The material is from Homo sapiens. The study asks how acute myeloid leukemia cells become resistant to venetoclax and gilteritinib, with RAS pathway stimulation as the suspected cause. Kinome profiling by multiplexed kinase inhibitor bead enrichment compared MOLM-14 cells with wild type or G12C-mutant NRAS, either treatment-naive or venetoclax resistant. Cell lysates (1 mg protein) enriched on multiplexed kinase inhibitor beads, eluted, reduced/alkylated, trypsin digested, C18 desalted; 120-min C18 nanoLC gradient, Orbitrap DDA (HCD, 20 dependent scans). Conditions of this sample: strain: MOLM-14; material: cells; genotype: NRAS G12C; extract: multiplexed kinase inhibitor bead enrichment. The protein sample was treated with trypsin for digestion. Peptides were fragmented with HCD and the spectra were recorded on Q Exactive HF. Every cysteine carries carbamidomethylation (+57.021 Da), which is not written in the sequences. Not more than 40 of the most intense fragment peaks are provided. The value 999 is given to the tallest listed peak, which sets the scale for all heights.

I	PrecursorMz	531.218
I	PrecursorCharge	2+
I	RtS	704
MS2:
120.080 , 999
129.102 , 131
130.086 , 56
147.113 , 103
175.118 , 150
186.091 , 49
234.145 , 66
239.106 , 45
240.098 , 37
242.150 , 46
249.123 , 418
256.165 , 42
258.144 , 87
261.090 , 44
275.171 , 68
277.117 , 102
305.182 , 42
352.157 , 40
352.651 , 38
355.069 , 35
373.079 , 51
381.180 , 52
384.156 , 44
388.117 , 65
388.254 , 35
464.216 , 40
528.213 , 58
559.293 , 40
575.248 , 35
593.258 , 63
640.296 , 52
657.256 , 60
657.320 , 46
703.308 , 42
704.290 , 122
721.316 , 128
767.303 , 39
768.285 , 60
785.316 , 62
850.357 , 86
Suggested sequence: FEQEM[Oxidation]M[Oxidation]SK (prob. 0.99)
Modifications: oxidation on M5 and oxidation on M6
Elemental formula: C43H68N10O17S2
Theoretical neutral mass: 1060.4205 Da
Matched intensity: 68%
Organism: Homo sapiens
Stretches of unproven order: F1-E2
Annotated peaks: 120.080 = imm. F; 129.102 = y1-H2O; 130.086 = y1-NH3; 147.113 = y1; 234.145 = y2; 249.123 = a2; 277.117 = b2; 381.180 = y3; 384.156 = y6-H2O(2+); 464.216 = y4-CH4SO; 528.213 = y4; 593.258 = y5-CH4SO; 657.256 = y5; 721.316 = y6-CH4SO; 767.303 = y6-H2O; 768.285 = y6-NH3; 785.316 = y6; 850.357 = y7-CH4SO